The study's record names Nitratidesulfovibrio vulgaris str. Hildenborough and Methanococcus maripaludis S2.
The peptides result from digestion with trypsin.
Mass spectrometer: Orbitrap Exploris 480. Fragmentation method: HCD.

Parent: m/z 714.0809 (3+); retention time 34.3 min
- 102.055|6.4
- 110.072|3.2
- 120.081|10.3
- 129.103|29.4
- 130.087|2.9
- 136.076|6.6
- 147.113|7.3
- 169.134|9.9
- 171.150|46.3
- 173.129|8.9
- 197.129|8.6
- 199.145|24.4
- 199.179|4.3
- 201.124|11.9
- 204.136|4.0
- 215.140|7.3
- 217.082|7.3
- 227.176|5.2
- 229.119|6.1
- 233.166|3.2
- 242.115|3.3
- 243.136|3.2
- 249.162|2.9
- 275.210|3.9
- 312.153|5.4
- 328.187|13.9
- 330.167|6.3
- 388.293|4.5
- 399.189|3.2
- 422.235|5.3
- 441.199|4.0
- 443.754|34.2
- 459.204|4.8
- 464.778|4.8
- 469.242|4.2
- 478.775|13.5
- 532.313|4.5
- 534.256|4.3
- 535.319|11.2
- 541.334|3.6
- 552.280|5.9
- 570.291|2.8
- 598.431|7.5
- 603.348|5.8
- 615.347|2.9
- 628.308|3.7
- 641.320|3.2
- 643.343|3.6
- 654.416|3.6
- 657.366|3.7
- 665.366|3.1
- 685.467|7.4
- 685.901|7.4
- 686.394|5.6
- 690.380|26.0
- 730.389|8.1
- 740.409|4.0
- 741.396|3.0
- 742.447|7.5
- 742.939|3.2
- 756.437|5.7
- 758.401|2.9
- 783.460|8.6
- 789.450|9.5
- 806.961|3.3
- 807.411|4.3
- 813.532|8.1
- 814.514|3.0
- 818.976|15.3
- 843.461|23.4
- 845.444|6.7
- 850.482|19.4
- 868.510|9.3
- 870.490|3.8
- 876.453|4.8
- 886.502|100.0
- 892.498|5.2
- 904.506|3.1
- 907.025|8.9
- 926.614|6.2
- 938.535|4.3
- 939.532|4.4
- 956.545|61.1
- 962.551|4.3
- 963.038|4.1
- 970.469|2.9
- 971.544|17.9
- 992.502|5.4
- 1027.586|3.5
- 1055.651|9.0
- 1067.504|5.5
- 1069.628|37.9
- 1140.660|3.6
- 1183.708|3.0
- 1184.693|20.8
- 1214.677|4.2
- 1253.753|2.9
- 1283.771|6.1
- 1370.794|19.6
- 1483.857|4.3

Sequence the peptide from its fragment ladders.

The neutral mass calculated from the precursor m/z 714.0809 and charge 3+ is 2139.221 Da.

y ladder as read from the C-terminus, with water plus a proton (19.018) as the base:
y1 147.113: +128.095 = K
y2 275.210: +128.097 = K
y3 388.293: +113.083 = L/I
y5 598.431: +210.138 = perhaps L/I + P (order unknown)
y6 685.467: +87.036 = S
y7 813.532: +128.065 = Q
y8 926.614: +113.082 = L/I
y9 1055.651: +129.037 = E
y10 1184.693: +129.042 = E
y11 1283.771: +99.078 = V
y12 1370.794: +87.023 = S
Difference between MH+ and the last y ion: 769.43 = a stretch that the mass alone does not identify

The b-ion series, read from the N-terminus, with a start of 1.007 (one proton):
b2 199.145: +198.138 = possibly V + V
b3 328.187: +129.042 = E
b ion 956.545: +628.358 = a stretch that the mass alone does not identify

Given the precursor mass, the b ion at 328.187 and the y ion at 1370.794 break bonds that are 442.25 apart: a stretch that the mass alone does not identify

Together the steps give <gap 198.138>E<gap 442.25>SVEELQS<gap 210.138>LKK, with each open stretch written as its mass. Mass does not tell L from I, so L stands for either.

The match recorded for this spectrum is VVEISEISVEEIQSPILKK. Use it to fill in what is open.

VV accounts for the 198.138 gap (calc. 198.137).
ISEI accounts for the 442.25 gap (calc. 442.243).
PI accounts for the 210.138 gap (calc. 210.137).
Peptide mass: 2139.204 Da (calculated).

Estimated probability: 99%
Ion assignments: 102.055 [immonium E] | 129.103 [y1-H2O] | 130.087 [y1-NH3] | 147.113 [y1] | 171.150 [a2] | 199.145 [b2] | 275.210 [y2] | 328.187 [b3] | 330.167 [internal EIS] | 388.293 [y3] | 598.431 [y5] | 685.467 [y6] | 685.901 [y12²⁺] | 742.447 [y13²⁺] | 806.961 [y14²⁺] | 813.532 [y7] | 850.482 [y15²⁺] | 907.025 [y16²⁺] | 926.614 [y8] | 938.535 [b9-H2O] | 939.532 [b9-H2O 13C] | 956.545 [b9] | 962.551 [y17-H2O²⁺] | 963.038 [y17-NH3²⁺] | 971.544 [y17²⁺] | 1055.651 [y9] | 1184.693 [y10] | 1283.771 [y11] | 1370.794 [y12]
Likely interfering peptide: SLSQKADLLILAPVSANTLGK (3+, m/z 713.75): 201.124 [b2] | 204.136 [y2] | 532.313 [y5] | 603.348 [y6] | 615.347 [b6] | 690.380 [y7] | 789.450 [y8] | 843.461 [b8] | 886.502 [y9] | 1069.628 [b10] | 1183.708 [y12] | 1253.753 [b12]